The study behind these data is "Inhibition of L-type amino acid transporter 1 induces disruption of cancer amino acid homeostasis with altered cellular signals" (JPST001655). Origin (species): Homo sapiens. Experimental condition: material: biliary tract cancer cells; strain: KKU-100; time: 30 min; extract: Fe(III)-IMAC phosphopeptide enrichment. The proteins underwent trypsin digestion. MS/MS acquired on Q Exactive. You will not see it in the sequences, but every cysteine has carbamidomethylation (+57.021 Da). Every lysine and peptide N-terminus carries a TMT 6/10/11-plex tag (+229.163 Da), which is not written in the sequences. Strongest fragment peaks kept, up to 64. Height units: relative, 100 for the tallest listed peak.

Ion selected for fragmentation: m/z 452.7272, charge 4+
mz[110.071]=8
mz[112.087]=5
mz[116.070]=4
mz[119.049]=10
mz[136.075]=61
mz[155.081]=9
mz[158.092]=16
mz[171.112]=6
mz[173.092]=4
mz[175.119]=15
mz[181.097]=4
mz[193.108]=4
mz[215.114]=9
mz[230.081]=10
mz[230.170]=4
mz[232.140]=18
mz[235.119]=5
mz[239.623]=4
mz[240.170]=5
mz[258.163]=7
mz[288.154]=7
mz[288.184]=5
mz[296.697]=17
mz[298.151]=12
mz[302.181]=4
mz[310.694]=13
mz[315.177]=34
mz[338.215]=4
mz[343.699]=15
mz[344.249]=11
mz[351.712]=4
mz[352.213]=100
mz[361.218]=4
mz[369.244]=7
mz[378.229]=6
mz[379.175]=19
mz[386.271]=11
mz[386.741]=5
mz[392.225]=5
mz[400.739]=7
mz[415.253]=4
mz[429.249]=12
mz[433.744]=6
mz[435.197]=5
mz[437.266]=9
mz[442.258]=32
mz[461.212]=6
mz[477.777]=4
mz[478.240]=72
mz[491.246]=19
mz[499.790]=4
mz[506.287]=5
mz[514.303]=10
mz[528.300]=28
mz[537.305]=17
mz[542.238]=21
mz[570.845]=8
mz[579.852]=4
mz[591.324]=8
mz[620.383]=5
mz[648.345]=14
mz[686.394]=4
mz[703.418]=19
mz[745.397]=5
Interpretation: RPHT[+79.9663]PTPGIYM[+15.9949]GR [0.95]
Theoretical neutral mass: 1806.8803 Da; Explained intensity: 66%; Precursor neutral mass: 1806.880 Da; Stretches of unproven order: P2-H3, T4-I9
Labelled peaks:
b_4-H3PO4++: 352.213
y_4-CH4SO+: 478.240
imm Y: 136.075
y_3-CH4SO+: 315.177
b_8-H3PO4++: 528.300
y_4+: 542.238
y_3+: 379.175
b_4-H3PO4+: 703.418
b_6-H2O++: 491.246
y_2+: 232.140
y_1-NH3+: 158.092
y_1+: 175.119
y_6-CH4SO+: 648.345
b_3++: 310.694
b_1+: 386.271
int PG: 155.081
y_2-NH3+: 215.114
imm H: 110.071
y_5-CH4SO+: 591.324
b_5-H3PO4++: 400.739
int GI: 171.112
b_3+: 620.383
imm R-NH3: 112.087
int PH: 235.119
y_7-CH4SO+: 745.397
b_7-H3PO4++: 499.790
b_3-NH3++: 302.181
cleaved tag: 230.170